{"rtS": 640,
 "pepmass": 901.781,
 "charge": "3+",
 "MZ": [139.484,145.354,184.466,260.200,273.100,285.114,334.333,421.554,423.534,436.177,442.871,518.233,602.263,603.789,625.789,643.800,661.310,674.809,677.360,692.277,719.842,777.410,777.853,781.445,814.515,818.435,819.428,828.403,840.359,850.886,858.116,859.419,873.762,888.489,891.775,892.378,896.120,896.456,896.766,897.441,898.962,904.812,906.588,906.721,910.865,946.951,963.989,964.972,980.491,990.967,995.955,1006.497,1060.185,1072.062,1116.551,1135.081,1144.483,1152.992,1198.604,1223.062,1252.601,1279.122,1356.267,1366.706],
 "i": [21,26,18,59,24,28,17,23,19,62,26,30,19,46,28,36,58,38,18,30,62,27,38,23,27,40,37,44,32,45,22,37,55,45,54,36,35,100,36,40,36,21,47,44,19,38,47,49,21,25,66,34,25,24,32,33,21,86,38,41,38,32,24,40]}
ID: SYGQQKSQQQSSFSQVKSQSSQLK
Confidence: 0.90
Mods: none
Chemical formula: C113H183N35O42
Matched intensity: 24%
Neutral mass: 2702.321 Da
Stretches of unproven order: S1-G3, Q5-K6, S7-Q8, Q9-S11, F13-K17, S18-Q22
Peak labels: 896.46 is p-NH3+++ M+1, 436.18 is b4+, 260.20 is y2+, 888.49 is y8-NH3+, 1366.71 is y12+, 1198.60 is y21++, 777.85 is b14-NH3++, 898.96 is y16++, 896.12 is p-NH3+++, 1006.50 is y18++, 1279.12 is b23++, 625.79 is b11++, 777.41 is y7+

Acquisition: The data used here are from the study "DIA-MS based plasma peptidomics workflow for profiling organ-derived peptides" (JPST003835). Source species: Mus musculus. These peptides were analyzed without prior protease digestion. Spectra were acquired on timsTOF HT.